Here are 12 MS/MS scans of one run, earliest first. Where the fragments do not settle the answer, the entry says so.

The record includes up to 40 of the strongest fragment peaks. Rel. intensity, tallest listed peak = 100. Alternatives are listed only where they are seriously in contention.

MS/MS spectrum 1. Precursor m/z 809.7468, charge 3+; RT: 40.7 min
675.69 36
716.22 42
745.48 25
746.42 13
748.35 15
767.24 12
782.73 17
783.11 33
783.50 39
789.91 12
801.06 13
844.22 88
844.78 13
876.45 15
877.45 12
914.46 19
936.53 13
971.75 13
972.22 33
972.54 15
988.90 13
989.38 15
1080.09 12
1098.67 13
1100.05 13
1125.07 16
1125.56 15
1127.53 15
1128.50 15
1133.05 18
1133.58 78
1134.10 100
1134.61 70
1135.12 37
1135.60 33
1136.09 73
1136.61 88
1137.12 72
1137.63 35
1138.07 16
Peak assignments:
936.53  b5
Best match: [TMTpro]-ENEC[Carbamidomethyl]VSC[Carbamidomethyl]SNC[Carbamidomethyl]K[TMTpro]K[TMTpro]
Match confidence: 30%

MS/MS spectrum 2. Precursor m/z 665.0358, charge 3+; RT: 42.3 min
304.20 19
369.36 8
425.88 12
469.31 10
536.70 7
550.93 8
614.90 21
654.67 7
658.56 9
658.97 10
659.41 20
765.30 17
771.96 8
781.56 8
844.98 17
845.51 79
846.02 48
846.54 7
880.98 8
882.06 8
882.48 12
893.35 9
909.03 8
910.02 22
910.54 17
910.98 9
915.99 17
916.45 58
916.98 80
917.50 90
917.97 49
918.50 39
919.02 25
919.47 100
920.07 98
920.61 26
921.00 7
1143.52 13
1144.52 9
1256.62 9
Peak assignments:
369.36  y4(2+)
425.88  y5(2+) +I
550.93  y7(2+) +HL
765.30  y11(2+)
893.35  b5
1143.52  b7 +HL
1256.62  b8 +I
771.96  b11(2+) +QTG
659.41  precursor-H2O(3+)
1144.52  b7 iso1
Best match: [TMTpro]-C[Carbamidomethyl]APEMHLIQTGK[TMTpro]
Match confidence: 35%

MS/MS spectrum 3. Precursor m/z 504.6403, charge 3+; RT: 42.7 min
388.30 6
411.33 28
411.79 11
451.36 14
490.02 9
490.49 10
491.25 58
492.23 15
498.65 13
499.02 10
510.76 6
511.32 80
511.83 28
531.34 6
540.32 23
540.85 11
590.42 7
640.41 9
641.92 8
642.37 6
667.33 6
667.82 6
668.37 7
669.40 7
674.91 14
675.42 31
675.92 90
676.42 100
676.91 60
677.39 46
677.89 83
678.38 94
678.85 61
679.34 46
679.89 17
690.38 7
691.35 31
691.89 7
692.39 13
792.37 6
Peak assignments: none made
Best match: no reliable match

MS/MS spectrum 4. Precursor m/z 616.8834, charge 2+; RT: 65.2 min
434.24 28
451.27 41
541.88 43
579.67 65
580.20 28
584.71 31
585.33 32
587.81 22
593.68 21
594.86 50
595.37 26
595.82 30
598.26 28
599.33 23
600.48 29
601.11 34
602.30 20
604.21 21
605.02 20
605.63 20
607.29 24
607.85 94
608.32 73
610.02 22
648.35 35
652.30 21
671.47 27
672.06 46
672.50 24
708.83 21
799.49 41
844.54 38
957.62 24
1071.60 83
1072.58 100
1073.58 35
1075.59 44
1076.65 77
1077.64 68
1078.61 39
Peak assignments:
585.33  y5
799.49  y7 +TL
434.24  b1 +[TMTpro]-E
648.35  b3 +TL
844.54  b5 +PV
957.62  b6 +L
607.85  precursor-H2O(2+)
Best match: [TMTpro]-ETLPVLTR
Match confidence: 55%

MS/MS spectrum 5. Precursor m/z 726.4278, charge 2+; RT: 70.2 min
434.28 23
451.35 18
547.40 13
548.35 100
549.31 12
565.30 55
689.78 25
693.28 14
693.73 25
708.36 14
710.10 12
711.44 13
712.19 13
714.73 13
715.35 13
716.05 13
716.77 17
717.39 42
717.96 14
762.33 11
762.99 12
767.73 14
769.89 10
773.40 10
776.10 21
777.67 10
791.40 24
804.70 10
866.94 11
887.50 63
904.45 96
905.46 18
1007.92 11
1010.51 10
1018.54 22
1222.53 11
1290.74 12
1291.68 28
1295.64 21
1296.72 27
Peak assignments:
451.35  y1 +K[TMTpro]
548.35  y2 +P
887.50  y5 +PEI
1018.54  y6 +M
434.28  b1 +[TMTpro]-E
565.30  b2 +M
791.40  b4 +PE
904.45  b5 +I
773.40  b4-H2O
717.39  precursor-H2O(2+)
549.31  y2 iso1
905.46  b5 iso1
Best match: [TMTpro]-EMPEIPK[TMTpro]
Match confidence: 75%

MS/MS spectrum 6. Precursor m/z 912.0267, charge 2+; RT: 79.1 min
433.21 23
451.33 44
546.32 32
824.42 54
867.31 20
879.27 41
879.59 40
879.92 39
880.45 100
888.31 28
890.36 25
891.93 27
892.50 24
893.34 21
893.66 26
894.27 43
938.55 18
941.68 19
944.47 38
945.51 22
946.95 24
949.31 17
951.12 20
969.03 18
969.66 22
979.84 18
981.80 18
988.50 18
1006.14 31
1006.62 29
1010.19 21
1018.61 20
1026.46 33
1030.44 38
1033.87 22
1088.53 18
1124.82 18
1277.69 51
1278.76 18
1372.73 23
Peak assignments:
451.33  y1 +K[TMTpro]
879.27  y5
1277.69  y9
433.21  b1 +[TMTpro]-Q
546.32  b2 +L
944.47  b6
1372.73  b10
945.51  b6 iso1
1278.76  y9 iso1
Best match: [TMTpro]-QLPSVDAELDK[TMTpro]
Match confidence: 50%

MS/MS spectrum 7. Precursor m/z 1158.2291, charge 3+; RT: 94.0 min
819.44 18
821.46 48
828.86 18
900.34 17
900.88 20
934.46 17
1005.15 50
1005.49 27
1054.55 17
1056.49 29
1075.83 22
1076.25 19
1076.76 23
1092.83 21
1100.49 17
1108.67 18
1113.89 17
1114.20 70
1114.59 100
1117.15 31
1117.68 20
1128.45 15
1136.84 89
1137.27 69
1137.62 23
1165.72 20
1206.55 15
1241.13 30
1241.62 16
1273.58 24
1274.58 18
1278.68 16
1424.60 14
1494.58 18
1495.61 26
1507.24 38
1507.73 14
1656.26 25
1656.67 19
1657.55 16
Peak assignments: none made
Best match: no reliable match

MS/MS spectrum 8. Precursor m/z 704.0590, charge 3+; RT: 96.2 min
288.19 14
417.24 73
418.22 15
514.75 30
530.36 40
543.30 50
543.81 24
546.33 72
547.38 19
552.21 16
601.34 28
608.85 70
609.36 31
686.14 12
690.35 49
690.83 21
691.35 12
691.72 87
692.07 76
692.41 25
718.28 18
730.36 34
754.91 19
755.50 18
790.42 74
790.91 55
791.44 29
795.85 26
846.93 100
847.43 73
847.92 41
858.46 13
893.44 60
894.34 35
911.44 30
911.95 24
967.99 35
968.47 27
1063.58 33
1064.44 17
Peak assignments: none made
Best match: no peptide assigned

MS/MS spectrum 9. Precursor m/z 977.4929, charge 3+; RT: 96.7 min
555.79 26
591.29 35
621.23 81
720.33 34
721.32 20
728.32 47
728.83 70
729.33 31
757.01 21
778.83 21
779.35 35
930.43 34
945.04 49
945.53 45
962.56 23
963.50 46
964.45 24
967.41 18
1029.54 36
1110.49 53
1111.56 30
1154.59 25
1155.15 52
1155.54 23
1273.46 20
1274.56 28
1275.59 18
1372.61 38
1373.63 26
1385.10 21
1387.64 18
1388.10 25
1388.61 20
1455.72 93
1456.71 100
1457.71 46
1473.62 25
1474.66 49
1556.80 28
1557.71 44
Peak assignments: none made
Best match: none found

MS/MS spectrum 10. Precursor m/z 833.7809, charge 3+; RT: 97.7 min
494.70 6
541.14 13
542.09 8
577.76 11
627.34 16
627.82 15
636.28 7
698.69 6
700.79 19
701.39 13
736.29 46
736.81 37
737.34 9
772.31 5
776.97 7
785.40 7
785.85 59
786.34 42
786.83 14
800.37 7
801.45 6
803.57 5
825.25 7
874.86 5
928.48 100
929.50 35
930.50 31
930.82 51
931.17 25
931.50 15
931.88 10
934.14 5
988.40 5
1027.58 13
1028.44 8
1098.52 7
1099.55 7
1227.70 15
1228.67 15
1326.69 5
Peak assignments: none made
Best match: no confident match

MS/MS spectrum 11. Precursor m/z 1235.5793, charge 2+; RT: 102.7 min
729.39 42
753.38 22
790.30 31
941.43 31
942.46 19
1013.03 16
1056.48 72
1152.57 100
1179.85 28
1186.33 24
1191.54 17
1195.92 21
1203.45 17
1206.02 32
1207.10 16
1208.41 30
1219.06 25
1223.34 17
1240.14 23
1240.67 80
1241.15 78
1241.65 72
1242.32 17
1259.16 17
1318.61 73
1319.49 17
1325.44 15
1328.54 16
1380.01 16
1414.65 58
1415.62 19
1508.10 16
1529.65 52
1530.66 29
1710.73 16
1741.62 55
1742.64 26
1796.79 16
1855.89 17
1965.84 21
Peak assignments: none made
Best match: not identified

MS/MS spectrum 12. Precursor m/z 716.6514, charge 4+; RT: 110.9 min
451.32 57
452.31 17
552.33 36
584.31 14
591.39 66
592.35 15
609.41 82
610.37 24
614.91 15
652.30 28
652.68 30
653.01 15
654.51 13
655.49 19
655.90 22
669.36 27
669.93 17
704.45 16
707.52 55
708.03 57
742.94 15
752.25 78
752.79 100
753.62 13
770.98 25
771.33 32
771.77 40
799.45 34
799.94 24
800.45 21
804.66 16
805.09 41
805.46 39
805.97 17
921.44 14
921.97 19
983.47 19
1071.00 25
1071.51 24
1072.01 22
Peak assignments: none made
Best match: unknown

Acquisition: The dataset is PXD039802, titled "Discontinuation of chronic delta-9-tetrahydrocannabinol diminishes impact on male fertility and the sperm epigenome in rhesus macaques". The sample derives from Macaca mulatta. Sample details: run type: fraction series; material: seminal fluid; mixed conditions: pre-THC, moderate THC, heavy THC and post-discontinuation samples plus pooled reference. The protease used was trypsin. The instrument used was Orbitrap Fusion. Fragment tolerance: 0.5 m/z.